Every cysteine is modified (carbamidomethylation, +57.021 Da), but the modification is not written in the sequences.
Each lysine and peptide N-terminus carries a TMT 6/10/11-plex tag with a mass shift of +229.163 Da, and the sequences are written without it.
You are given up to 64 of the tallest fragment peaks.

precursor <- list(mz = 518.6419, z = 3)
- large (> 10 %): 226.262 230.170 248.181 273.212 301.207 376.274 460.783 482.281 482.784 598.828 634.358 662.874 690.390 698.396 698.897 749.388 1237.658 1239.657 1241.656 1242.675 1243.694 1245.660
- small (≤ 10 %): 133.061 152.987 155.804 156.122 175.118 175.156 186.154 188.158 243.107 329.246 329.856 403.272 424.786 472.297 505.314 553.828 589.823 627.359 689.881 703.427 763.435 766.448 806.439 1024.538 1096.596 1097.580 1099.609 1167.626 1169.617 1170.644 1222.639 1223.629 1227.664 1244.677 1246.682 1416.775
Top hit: AFKDEEK (near certain, 99%)
Mods: only the fixed ones | Elemental formula: C62[13C]12H119N12[15N]3O20 | Monoisotopic mass: 1552.9069 Da | Precursor mass error: -2.0 ppm | Explained intensity: 31% | Cleavages seen: 6 of 6 | Source protein: TNFAIP3-interacting protein 1 (TNIP1, Q15025) | Location: 510-516 | Protein's organism: Homo sapiens
Assigned peaks: 230.170 tag ion; 273.212 a1; 301.207 b1; 376.274 y1; 403.272 b3++; 460.783 b4++; 505.314 y2; 553.828 y5++; 589.823 b6++; 627.359 y6++; 634.358 y3; 749.388 y4

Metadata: Sample species: Homo sapiens. Recorded for this sample: strain: SaOS-2; material: osteosarcoma cells; tmt mix: MST4 overexpression and empty vector control, three replicates each. Protease for the digest: trypsin. The peptide ions were fragmented by HCD; the mass spectrometer was Orbitrap Fusion.